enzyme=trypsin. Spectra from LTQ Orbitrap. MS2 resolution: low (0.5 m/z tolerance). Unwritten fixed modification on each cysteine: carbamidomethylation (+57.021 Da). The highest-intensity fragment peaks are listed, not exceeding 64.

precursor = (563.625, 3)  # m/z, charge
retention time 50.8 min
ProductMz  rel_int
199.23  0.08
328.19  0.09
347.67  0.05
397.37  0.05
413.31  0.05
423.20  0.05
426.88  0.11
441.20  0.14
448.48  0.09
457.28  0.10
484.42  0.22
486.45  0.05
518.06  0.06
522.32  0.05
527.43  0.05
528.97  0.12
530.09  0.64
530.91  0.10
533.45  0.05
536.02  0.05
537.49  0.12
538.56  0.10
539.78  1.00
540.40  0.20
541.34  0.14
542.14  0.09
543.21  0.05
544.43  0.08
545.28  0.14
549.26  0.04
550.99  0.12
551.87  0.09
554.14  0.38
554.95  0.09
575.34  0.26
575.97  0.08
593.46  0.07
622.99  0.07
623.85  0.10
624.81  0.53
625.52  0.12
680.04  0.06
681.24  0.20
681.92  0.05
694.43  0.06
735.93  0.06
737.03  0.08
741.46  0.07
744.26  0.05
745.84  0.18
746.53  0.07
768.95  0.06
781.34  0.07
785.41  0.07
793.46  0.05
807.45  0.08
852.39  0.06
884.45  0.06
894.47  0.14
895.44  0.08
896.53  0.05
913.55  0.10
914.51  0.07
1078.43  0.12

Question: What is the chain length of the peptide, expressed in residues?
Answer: 16 amino acid residues.

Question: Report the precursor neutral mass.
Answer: 1687.853 Da, the result of (m/z minus 1.00728) times 3.

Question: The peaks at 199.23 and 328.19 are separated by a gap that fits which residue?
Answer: The gap comes to 128.96. The residue that fits is glutamate (E), residue mass 129.04.

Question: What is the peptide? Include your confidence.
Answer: TPEIVAPESAHAAFDK(+6.02)
Conf.: high

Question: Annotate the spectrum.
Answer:
199.23,b2
328.19,b3
347.67,y6^2
423.20,b4-H2O
426.88,y8^2
441.20,b4
486.45,y4
522.32,b5-H2O
530.09,y15^3
539.78,y10^2
540.40,b5
575.34,y11^2
624.81,y12^2
681.24,y13^2
694.43,y6
737.03,y14-H2O^2
745.84,y14^2
768.95,b15^2
852.39,y8
1078.43,y10

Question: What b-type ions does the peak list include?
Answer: b2, b3, b4, b5 and b15.